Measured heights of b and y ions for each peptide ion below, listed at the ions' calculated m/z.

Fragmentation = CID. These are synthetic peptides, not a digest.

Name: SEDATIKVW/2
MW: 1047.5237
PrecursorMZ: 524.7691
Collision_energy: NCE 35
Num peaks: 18
205.097 442 y1
217.082 403 b2
304.166 365 y2
332.109 327 b3
359.218 19 y6^2+
403.146 288 b4
416.732 58 y7^2+
422.724 77 b8^2+
432.261 480 y3
481.253 115 y8^2+
504.194 230 b5
545.345 500 y4
617.278 269 b6
646.392 672 y5
717.429 269 y6
745.373 173 b7
832.456 884 y7
844.441 999 b8

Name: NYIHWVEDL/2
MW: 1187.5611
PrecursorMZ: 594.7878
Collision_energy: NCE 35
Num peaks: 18
247.129 360 y2
278.114 130 b2
357.672 150 b5^2+
376.171 180 y3
391.198 80 b3
407.206 10 b6^2+
471.727 110 b7^2+
475.240 30 y4
528.257 100 b4
529.241 999 b8^2+
537.766 80 y8^2+
661.319 60 y5
714.336 80 b5
798.378 120 y6
813.404 699 b6
911.462 310 y7
942.447 819 b7
1057.474 360 b8

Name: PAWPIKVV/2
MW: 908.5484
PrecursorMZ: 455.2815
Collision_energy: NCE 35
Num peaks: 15
169.097 250 b2
217.155 160 y2
229.670 589 y4^2+
345.250 60 y3
347.208 60 b6^2+
355.176 649 b3
371.237 210 y6^2+
396.742 999 b7^2+
406.755 60 y7^2+
555.386 909 y5
565.313 120 b5
693.408 310 b6
741.466 539 y6
792.477 190 b7
812.503 70 y7

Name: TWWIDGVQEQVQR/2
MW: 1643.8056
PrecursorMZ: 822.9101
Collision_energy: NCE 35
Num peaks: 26
288.134 180 b2
303.178 140 y2
402.246 170 y3
472.251 200 y8^2+
474.214 360 b3
529.765 10 y9^2+
530.305 220 y4
586.307 20 y10^2+
587.298 140 b4
659.347 290 y5
679.347 999 y11^2+
702.325 280 b5
759.346 110 b6
772.386 70 y12^2+
787.406 739 y6
858.414 300 b7
886.474 110 y7
943.496 679 y8
986.473 120 b8
1058.522 809 y9
1115.516 130 b9
1171.607 420 y10
1243.574 140 b10
1342.643 160 b11
1357.686 270 y11
1470.701 120 b12

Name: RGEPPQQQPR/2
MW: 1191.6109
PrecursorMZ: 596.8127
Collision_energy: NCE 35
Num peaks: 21
214.130 23 b2
269.143 23 b5^2+
272.172 34 y2
343.172 590 b3
377.204 23 y6^2+
397.201 34 b7^2+
400.230 11 y3
425.730 102 y7^2+
440.225 23 b4
461.230 11 b8^2+
509.757 34 b9^2+
518.762 125 y9^2+
528.289 45 y4
665.337 57 b6
753.400 23 y6
793.395 102 b7
850.453 999 y7
921.454 125 b8
979.496 45 y8
1018.506 34 b9
1036.517 102 y9

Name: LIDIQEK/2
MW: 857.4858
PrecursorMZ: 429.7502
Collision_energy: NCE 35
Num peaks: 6
227.175 250 b2
342.202 40 b3
404.214 20 y3
517.298 40 y4
632.325 999 y5
745.409 40 y6

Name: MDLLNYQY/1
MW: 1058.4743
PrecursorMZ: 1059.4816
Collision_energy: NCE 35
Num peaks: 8
360.159 50 b3
473.203 80 y3
587.246 280 y4
700.330 90 y5
750.349 659 b6
813.414 100 y6
878.408 999 b7
928.441 20 y7

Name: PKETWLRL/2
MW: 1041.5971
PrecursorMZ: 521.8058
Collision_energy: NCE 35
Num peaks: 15
226.155 210 b2
288.203 60 y2
355.198 140 b3
378.208 260 b6^2+
401.287 80 y3
409.232 10 y6^2+
456.245 999 b4
473.279 370 y7^2+
587.366 130 y4
642.325 40 b5
688.414 330 y5
755.409 40 b6
817.457 759 y6
911.510 20 b7
945.552 50 y7

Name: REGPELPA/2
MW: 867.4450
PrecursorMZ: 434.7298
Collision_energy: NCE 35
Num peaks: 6
187.108 629 y2
300.192 50 y3
341.680 20 b6^2+
390.206 200 b7^2+
569.268 60 b5
682.352 999 b6

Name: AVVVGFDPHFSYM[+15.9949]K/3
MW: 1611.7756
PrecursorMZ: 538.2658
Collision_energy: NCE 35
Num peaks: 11
171.113 60 b2
270.181 110 b3
369.250 80 b4
426.271 20 b5
463.215 340 y7^2+
520.729 20 y8^2+
594.263 50 y9^2+
622.774 370 y10^2+
672.308 310 y11^2+
688.366 70 b7
721.842 999 y12^2+